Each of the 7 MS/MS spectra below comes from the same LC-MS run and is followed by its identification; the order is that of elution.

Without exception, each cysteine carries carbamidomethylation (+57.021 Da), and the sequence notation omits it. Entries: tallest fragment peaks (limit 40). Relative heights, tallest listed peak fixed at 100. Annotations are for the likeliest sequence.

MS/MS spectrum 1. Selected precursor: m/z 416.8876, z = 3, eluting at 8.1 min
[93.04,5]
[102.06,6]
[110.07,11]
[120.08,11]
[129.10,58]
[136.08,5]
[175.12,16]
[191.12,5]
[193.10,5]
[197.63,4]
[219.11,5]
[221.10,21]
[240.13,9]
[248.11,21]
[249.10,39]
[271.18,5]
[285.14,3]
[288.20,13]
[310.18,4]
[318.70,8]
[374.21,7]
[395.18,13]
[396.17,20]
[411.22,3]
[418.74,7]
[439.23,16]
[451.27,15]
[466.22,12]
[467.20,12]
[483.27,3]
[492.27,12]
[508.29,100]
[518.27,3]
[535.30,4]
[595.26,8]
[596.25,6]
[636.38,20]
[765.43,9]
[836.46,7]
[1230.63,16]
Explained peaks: 175.12 -> y1 +R, 288.20 -> y2 +L, 451.27 -> y3 +Y, 508.29 -> y4 +G, 636.38 -> y5 +K, 318.70 -> y5++, 765.43 -> y6 +E, 836.46 -> y7 +A, 418.74 -> y7++, 492.27 -> y8++ +F, 271.18 -> y2-NH3, 310.18 -> y5-NH3++, 374.21 -> y6-H2O++, 483.27 -> y8-H2O++, 248.11 -> b2-H2O, 249.10 -> b2-NH3, 395.18 -> b3-H2O, 396.17 -> b3-NH3, 466.22 -> b4-H2O, 467.20 -> b4-NH3, 595.26 -> b5-H2O, 596.25 -> b5-NH3, 411.22 -> p-NH3+++, 191.12 -> FA-CO internal, 219.11 -> FA internal, 285.14 -> HF internal, 102.06 -> immonium E, 110.07 -> immonium H, 120.08 -> immonium F, 136.08 -> immonium Y
Proposed sequence: QHFAEKGYLR
Match confidence: very high
Species: Sordaria macrospora | Neutral mass: 1247.641 Da

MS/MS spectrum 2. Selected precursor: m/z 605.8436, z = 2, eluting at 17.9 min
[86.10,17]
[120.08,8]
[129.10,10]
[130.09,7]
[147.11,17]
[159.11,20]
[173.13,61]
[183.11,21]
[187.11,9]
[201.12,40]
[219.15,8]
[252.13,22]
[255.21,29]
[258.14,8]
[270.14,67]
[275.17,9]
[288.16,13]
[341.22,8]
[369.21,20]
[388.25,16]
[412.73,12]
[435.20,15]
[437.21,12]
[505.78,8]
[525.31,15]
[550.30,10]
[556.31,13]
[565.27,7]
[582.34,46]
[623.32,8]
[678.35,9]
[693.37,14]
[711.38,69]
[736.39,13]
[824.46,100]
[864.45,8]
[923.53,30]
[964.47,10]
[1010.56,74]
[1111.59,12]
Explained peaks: 147.11 -> y1 +K, 275.17 -> y2 +Q, 388.25 -> y3 +L, 525.31 -> y4 +H, 582.34 -> y5 +G, 711.38 -> y6 +E, 824.46 -> y7 +I, 412.73 -> y7++, 923.53 -> y8 +V, 1010.56 -> y9 +S, 505.78 -> y9++, 556.31 -> y10++ +T, 201.12 -> b2 +VT, 288.16 -> b3 +S, 129.10 -> y1-H2O, 130.09 -> y1-NH3, 258.14 -> y2-NH3, 693.37 -> y6-H2O, 183.11 -> b2-H2O, 270.14 -> b3-H2O, 369.21 -> b4-H2O, 173.13 -> a2, 159.11 -> SV-CO internal, 187.11 -> SV internal, 437.21 -> IEGH internal, 86.10 -> immonium L/I
Proposed sequence: VTSVIEGHLQK
Match confidence: very high
Species: Sordaria macrospora | Neutral mass: 1209.673 Da

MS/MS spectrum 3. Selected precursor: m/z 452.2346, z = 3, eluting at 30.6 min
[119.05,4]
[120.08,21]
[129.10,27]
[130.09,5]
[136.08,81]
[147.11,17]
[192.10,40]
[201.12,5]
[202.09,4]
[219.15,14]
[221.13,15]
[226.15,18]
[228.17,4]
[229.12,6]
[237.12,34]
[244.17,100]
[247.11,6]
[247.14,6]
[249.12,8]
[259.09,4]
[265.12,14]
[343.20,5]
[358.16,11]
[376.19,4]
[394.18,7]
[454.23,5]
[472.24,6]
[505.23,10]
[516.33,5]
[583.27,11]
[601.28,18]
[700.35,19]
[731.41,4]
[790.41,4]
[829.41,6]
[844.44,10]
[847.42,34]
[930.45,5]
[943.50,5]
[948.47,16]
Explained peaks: 147.11 -> y1 +K, 244.17 -> y2 +P, 844.44 -> y7, 943.50 -> y8 +V, 265.12 -> b2 +YT, 129.10 -> y1-H2O, 130.09 -> y1-NH3, 226.15 -> y2-H2O, 247.11 -> b2-H2O, 394.18 -> b3-H2O, 237.12 -> a2, 201.12 -> VE-CO internal, 219.15 -> FV-CO internal, 221.13 -> TF-CO internal, 228.17 -> VK internal, 229.12 -> VE internal, 247.14 -> FV internal, 249.12 -> TF internal, 259.09 -> EE internal, 343.20 -> VKD internal, 358.16 -> VEE internal, 376.19 -> FVE internal, 472.24 -> EVKD internal, 505.23 -> FVEE internal, 120.08 -> immonium F, 136.08 -> immonium Y
Proposed sequence: YTFVEEVKDPK
Match confidence: very high
Species: Sordaria macrospora | Neutral mass: 1353.682 Da

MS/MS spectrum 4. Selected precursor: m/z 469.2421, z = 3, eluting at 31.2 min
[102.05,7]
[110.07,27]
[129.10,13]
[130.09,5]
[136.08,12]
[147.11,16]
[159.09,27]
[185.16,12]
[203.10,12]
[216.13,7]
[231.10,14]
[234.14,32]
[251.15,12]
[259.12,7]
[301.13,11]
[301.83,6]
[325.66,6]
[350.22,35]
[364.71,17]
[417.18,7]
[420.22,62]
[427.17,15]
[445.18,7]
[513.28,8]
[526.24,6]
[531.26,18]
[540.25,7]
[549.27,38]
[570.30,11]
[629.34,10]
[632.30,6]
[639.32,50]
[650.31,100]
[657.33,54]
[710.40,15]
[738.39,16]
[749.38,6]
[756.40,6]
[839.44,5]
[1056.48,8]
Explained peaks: 147.11 -> y1 +K, 234.14 -> y2 +S, 420.22 -> y3 +W, 549.27 -> y4 +E, 650.31 -> y5 +T, 325.66 -> y5++, 749.38 -> y6 +V, 350.22 -> b3 +VIH, 513.28 -> b4 +Y, 570.30 -> b5 +G, 657.33 -> b6 +S, 756.40 -> b7 +V, 129.10 -> y1-H2O, 130.09 -> y1-NH3, 216.13 -> y2-H2O, 531.26 -> y4-H2O, 632.30 -> y5-H2O, 639.32 -> b6-H2O, 738.39 -> b7-H2O, 839.44 -> b8-H2O, 185.16 -> a2, 629.34 -> a6, 203.10 -> TE-CO internal, 231.10 -> TE internal, 251.15 -> IH internal, 301.13 -> HY internal, 417.18 -> TEW internal, 445.18 -> HYGS internal, 110.07 -> immonium H, 136.08 -> immonium Y, 159.09 -> immonium W
Proposed sequence: VIHYGSVTEWSK
Match confidence: very high
Species: Sordaria macrospora | Neutral mass: 1404.704 Da

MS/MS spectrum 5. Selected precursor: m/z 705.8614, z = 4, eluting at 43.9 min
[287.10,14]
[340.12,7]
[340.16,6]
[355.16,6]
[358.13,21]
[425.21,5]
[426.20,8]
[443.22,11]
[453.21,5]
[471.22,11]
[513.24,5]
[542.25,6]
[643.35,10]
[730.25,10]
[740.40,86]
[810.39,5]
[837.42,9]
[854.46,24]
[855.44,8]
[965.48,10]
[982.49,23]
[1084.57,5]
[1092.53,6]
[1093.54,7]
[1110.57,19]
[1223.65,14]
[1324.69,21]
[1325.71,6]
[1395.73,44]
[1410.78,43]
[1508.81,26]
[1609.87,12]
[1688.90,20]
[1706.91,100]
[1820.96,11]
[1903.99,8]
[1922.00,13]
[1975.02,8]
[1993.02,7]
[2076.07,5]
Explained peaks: 643.35 -> y5, 740.40 -> y6 +P, 854.46 -> y7 +N, 982.49 -> y8 +Q, 1110.57 -> y9 +Q, 1223.65 -> y10 +L, 1324.69 -> y11 +T, 1395.73 -> y12 +A, 1508.81 -> y13 +I, 1609.87 -> y14 +T, 1706.91 -> y15 +P, 1820.96 -> y16 +N, 1922.00 -> y17 +T, 1993.02 -> y18 +A, 287.10 -> b4, 358.13 -> b5 +A, 471.22 -> b6 +I, 542.25 -> b7 +A, 837.42 -> y7-NH3, 965.48 -> y8-NH3, 1093.54 -> y9-NH3, 1688.90 -> y15-H2O, 1903.99 -> y17-H2O, 1975.02 -> y18-H2O, 2076.07 -> y19-H2O, 340.12 -> b5-H2O, 453.21 -> b6-H2O, 443.22 -> a6, 340.16 -> QNP internal
Proposed sequence: GGGDAIAGGATATNPTIATLQQNPPENKR
Match confidence: very high
Species: Sordaria macrospora | Neutral mass: 2819.416 Da

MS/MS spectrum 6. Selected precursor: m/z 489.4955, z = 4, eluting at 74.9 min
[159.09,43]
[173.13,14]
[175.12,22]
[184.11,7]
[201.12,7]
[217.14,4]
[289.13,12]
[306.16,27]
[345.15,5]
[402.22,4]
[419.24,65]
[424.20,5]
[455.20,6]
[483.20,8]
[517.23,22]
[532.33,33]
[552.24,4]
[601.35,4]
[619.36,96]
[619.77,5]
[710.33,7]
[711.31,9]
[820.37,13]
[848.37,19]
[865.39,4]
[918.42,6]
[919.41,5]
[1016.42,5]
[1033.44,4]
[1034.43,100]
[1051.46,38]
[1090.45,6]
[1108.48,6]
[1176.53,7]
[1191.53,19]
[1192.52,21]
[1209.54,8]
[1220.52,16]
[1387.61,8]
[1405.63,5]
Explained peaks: 175.12 -> y1 +R, 306.16 -> y2 +M, 419.24 -> y3 +L, 532.33 -> y4 +L, 619.36 -> y5 +S, 865.39 -> b7, 1051.46 -> b9 +AD, 402.22 -> y3-NH3, 601.35 -> y5-H2O, 345.15 -> b3-H2O, 483.20 -> b4-NH3, 710.33 -> b6-H2O, 711.31 -> b6-NH3, 848.37 -> b7-NH3, 424.20 -> b7-H2O++, 918.42 -> b8-H2O, 919.41 -> b8-NH3, 1033.44 -> b9-H2O, 1034.43 -> b9-NH3, 517.23 -> b9-H2O++, 1220.52 -> b10-NH3, 1405.63 -> b12-H2O, 173.13 -> SL-CO internal, 201.12 -> SL internal, 159.09 -> immonium W
Proposed sequence: QSFHLDHADWVSLLMR
Match confidence: high
Species: Sordaria macrospora | Neutral mass: 1953.953 Da

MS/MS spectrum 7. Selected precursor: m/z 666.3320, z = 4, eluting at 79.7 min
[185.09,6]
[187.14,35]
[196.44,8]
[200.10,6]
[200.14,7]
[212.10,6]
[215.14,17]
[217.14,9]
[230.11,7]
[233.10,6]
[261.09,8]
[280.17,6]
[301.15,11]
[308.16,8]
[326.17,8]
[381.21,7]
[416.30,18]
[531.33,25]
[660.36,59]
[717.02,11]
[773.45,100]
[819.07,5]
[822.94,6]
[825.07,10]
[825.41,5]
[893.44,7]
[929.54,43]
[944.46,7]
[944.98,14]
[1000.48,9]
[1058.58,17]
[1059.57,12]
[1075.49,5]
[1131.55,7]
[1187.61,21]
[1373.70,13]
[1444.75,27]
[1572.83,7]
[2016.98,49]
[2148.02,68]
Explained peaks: 416.30 -> y3 +LKR, 531.33 -> y4 +D, 660.36 -> y5 +E, 773.45 -> y6 +L, 929.54 -> y8 +GV, 1058.58 -> y9 +E, 1187.61 -> y10 +E, 1373.70 -> y11 +W, 1444.75 -> y12 +A, 1572.83 -> y13 +K, 2016.98 -> y17, 2148.02 -> y18 +M, 301.15 -> b3 +TAQ, 200.14 -> y3-NH3++, 1000.48 -> y17-NH3++, 187.14 -> TL-CO internal, 200.10 -> AQ internal, 212.10 -> QT-H2O internal, 215.14 -> TL internal, 230.11 -> QT internal, 233.10 -> ME-CO internal, 261.09 -> ME internal
Proposed sequence: TAQTLMEDEAKAWEEGVLEDLKR
Match confidence: very high
Species: Sordaria macrospora | Neutral mass: 2661.299 Da

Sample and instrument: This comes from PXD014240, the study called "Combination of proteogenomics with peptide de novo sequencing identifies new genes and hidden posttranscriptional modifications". The sample under study is from Sordaria macrospora. Cleaved with trypsin.